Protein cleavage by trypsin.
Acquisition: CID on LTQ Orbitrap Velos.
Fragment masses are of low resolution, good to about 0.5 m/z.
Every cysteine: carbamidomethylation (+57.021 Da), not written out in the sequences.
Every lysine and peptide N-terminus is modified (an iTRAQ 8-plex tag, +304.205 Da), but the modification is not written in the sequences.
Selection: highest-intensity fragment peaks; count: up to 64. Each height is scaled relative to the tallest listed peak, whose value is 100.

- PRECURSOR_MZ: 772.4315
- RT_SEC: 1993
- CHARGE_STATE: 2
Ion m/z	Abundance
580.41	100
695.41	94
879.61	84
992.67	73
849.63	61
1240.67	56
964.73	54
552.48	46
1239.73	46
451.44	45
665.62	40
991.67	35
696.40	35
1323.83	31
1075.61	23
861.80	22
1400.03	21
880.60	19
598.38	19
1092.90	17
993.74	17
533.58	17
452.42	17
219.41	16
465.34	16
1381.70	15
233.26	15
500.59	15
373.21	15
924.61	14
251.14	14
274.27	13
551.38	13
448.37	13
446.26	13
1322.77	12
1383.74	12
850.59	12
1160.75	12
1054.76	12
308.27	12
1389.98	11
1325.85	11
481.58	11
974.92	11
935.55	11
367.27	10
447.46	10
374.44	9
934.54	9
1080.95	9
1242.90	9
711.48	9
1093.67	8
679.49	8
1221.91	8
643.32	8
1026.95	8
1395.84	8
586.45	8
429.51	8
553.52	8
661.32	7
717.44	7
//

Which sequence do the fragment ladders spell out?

Taking the precursor at m/z 772.4315 with its charge of 2+, we get a neutral mass of 1542.848 Da.

y ladder, starting at 19.018 for water plus a proton, read from the C-terminus:
y1 451.44: +432.42 = K(+304.21)
y2 552.48: +101.04 = T
y3 665.62: +113.14 = L/I
y5 849.63: +184.01 = a gap, perhaps A + L/I, or P + S
y6 964.73: +115.10 = D
The whole peptide (MH+) lies 579.13 above the last y ion, matching a gap, perhaps C(+57.02) + D, or F + Q, or M(+15.99) + Q, after taking off the terminal +304.21

Start at 1.007 (a proton) and follow the b series from the N-terminus:
b1 465.34: +464.33 = C(+57.02) with the terminal +304.21
b2 580.41: +115.07 = D
b3 695.41: +115.00 = D
b5 879.61: +184.20 = a gap, perhaps A + L/I, or P + S
b6 992.67: +113.06 = L/I
b7 1093.67: +101.00 = T
From: last b ion; to: whole peptide (MH+ - H2O); difference: 432.18 = K(+304.21)

Reading, N- to C-terminus: CDD[184.20]LTK (unresolved stretches are given as masses). Read L as L or I.

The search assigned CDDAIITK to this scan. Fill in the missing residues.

184.20 = AI (calculated 184.121)
Peptide mass: 1542.854 Da (calculated).

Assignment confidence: very strong
Labelled peaks: 451.44 is y1, 552.48 is y2, 665.62 is y3, 849.63 is y5, 964.73 is y6, 465.34 is b1, 580.41 is b2, 695.41 is b3, 879.61 is b5, 992.67 is b6, 1093.67 is b7, 1075.61 is b7-H2O, 452.42 is y1 isotope, 553.52 is y2 isotope, 696.40 is b3 isotope, 850.59 is y5 isotope, 880.60 is b5 isotope, 993.74 is b6 isotope